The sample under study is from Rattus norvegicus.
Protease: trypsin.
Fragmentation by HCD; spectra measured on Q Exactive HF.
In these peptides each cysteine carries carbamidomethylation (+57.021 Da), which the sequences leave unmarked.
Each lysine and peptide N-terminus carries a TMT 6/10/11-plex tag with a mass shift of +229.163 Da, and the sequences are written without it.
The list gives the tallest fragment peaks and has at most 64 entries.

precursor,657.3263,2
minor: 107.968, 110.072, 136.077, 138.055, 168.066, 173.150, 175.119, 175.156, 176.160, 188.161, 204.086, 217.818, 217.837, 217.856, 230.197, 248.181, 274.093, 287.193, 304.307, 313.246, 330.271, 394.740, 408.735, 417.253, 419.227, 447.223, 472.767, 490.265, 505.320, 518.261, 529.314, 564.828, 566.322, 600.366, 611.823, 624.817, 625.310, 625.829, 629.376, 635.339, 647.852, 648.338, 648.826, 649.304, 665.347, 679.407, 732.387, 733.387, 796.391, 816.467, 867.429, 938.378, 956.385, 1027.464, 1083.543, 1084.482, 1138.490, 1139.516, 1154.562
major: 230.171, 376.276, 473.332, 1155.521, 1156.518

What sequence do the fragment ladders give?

The precursor's neutral mass is 1312.638 Da, given m/z 657.3263 and charge 2+.

y ions, from the C-terminus, starting at water plus a proton (19.018):
y1 376.276: +357.258 = K(+229.16)
y2 505.320: +129.044 = E
y3 665.347: +160.027 = C(+57.02)
y4 796.391: +131.044 = M
y5 867.429: +71.038 = A
y6 1027.464: +160.035 = C(+57.02)
Last y -> MH+ (whole peptide): 286.18 = G with the terminal +229.16

b series read N-terminus first; origin at a proton (1.007):
b1 287.193: +286.186 = G with the terminal +229.16
b2 447.223: +160.030 = C(+57.02)
b3 518.261: +71.038 = A
b4 649.304: +131.043 = M
b6 938.378: +289.074 = maybe C(+57.02) + E; order not shown
Delta (MH+ - H2O - last b): 357.26 = K(+229.16)

The sequence assigned to this spectrum is GCAMCEK, and its computed mass is 1312.634 Da.

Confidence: confident
Annotation:
230.171 → tag ion
287.193 → b(1)
376.276 → y(1)
419.227 → a(2)
447.223 → b(2)
490.265 → a(3)
505.320 → y(2)
518.261 → b(3)
649.304 → b(4)
665.347 → y(3)
796.391 → y(4)
867.429 → y(5)
938.378 → b(6)
1027.464 → y(6)